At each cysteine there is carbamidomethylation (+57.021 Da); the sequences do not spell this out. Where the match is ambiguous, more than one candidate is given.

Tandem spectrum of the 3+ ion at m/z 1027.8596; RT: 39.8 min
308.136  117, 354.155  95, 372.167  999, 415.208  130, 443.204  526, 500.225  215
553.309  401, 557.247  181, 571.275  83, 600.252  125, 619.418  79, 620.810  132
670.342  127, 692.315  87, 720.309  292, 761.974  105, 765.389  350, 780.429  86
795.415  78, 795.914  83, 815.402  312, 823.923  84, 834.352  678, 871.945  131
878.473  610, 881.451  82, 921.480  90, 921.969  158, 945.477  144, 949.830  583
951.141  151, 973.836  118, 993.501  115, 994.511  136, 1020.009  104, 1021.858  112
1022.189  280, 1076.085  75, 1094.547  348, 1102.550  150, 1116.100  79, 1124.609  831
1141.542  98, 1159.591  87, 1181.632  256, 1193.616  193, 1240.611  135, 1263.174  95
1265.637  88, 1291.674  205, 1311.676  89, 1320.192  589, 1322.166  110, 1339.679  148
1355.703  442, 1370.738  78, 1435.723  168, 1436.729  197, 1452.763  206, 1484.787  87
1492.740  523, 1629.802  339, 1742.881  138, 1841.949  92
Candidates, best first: {"YAHAGGYNPPIVVIHGNQVTDLPDSYKR": "near certain, 99%"}
Chemical formula: C139H209N39O41; Calculated monoisotopic mass: 3080.5468 Da; Mass error: +3.3 ppm; Explained intensity: 89%; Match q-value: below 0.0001; Protein's organism: Photorhabdus laumondii; Neutral mass: 3080.557 Da
Identified fragments:
553.309 y4
765.389 y6 +PD
878.473 y7 +L
993.501 y8 +D
1094.547 y9 +T
1193.616 y10 +V
1435.723 y12 +NQ
1492.740 y13 +G
1629.802 y14 +H
815.402 y14^2+
1742.881 y15 +I
871.945 y15^2+
1841.949 y16 +V
921.480 y16^2+
1076.085 y19^2+ +PIV
1124.609 y20^2+ +P
1181.632 y21^2+ +N
1291.674 y23^2+ +GY
1320.192 y24^2+ +G
1355.703 y25^2+ +A
949.830 y26^3+ +H
372.167 b3 +YAH
443.204 b4 +A
500.225 b5 +G
557.247 b6 +G
720.309 b7 +Y
834.352 b8 +N
1141.542 b11 +PPI
571.275 b11^2+
1240.611 b12 +V
620.810 b12^2+
1339.679 b13 +V
670.342 b13^2+
1452.763 b14 +I
795.415 b15^2+ +H
823.923 b16^2+ +G
994.511 b19^2+ +NQV
1102.550 b21^2+ +TD
1116.100 y20-NH3^2+
1311.676 y24-NH3^2+
354.155 b3-H2O
415.208 a4
692.315 a7
1021.858 p-H2O^3+
1022.189 p-NH3^3+
619.418 internal PPIVVI
795.914 b15^2+ isotope
921.969 y16^2+ isotope
1436.729 y12 isotope

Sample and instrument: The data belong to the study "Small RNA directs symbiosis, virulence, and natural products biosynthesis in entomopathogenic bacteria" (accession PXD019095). Sample from Photorhabdus laumondii. Cleavage enzyme: trypsin. Instrument = Q Exactive.